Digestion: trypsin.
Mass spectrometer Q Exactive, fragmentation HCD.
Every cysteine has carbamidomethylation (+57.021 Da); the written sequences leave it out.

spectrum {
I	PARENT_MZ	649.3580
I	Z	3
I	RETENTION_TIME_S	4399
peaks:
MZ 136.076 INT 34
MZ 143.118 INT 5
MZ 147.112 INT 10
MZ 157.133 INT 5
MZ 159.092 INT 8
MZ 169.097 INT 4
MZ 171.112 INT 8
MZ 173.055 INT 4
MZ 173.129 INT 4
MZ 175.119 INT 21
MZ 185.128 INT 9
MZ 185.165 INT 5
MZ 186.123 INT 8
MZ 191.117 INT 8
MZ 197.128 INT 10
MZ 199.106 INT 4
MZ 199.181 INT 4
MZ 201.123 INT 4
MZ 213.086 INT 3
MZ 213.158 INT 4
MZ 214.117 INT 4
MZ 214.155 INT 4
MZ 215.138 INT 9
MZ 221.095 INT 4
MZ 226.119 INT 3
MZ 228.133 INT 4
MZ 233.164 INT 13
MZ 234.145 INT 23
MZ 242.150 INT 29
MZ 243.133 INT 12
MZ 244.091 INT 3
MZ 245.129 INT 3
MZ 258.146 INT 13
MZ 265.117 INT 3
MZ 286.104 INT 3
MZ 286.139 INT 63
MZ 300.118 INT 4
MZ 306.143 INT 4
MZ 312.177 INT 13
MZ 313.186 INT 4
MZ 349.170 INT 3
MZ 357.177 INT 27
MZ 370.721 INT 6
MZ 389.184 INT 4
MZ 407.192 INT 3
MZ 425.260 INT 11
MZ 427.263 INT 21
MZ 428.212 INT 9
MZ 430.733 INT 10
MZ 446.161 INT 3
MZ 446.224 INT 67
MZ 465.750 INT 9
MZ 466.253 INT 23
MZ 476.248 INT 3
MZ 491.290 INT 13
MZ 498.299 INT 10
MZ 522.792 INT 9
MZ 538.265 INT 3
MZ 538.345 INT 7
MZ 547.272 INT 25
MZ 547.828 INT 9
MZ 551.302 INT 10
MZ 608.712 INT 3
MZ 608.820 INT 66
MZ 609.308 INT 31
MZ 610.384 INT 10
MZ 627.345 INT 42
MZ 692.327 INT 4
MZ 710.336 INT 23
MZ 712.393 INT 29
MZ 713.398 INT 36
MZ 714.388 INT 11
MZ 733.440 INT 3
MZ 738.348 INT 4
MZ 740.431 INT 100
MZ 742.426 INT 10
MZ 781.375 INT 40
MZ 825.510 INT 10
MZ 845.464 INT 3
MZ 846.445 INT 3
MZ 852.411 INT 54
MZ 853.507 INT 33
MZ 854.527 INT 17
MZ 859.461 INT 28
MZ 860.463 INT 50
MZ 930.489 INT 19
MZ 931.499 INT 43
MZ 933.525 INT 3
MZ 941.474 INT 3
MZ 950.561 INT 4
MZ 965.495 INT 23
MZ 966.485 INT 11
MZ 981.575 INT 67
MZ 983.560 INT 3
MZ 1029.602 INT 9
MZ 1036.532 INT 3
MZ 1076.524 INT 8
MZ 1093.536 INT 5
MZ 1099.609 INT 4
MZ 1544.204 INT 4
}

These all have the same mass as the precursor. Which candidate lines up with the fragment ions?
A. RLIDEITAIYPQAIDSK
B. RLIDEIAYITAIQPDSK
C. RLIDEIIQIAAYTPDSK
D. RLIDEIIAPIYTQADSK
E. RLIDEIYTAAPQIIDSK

The answer is C, RLIDEIIQIAAYTPDSK.

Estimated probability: 99%
Peak labels: 136.076 imm. Y, 147.112 y1, 157.133 int(IA-28), 171.112 int(TP-28), 185.128 int(IA), 199.106 int(TP), 213.086 int(PD), 214.155 int(IQ-28), 215.138 int(EI-28), 234.145 y2, 242.150 int(IQ), 243.133 int(EI), 265.117 int(YT), 300.118 int(PDS), 306.143 int(AAY), 313.186 int(QIA), 349.170 y3, 370.721 b6^2, 407.192 int(AAYT), 427.263 b7^2, 428.212 y4-18, 446.224 y4, 491.290 b8^2, 498.299 b4, 547.272 y5, 547.828 b9^2, 627.345 b5, 692.327 y6-18, 710.336 y6, 740.431 b6, 781.375 y7, 852.411 y8, 853.507 b7, 965.495 y9, 981.575 b8, 1076.524 y10-17, 1093.536 y10